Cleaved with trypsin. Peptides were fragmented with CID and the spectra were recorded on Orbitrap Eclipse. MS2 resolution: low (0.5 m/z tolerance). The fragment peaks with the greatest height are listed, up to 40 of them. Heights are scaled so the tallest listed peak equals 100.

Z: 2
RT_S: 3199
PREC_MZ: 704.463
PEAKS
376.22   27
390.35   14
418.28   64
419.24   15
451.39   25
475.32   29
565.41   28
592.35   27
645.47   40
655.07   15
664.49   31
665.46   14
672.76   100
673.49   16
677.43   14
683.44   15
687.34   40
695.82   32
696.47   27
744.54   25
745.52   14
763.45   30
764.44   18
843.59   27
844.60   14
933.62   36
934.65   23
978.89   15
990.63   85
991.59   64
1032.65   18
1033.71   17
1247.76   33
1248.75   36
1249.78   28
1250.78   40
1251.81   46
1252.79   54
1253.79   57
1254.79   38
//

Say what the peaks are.
y1 +K[TMTpro] at 451.39, y7 at 933.62, y8 +G at 990.63, b1 +[TMTpro]-L at 418.28, b2 +G at 475.32, y3-H2O at 645.47, a1 at 390.35, parent-H2O++ at 695.82, b1 13C at 419.24, y7 13C at 934.65, y8 13C at 991.59

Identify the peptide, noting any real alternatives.
[TMTpro]-LGGGVGVIK[TMTpro] (85%) or [TMTpro]-LGIQQLK[TMTpro] (10%)
More than one peptide fits the precursor and some of the fragments.

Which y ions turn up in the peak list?
y1, y7 and y8.

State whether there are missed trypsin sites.
No, none.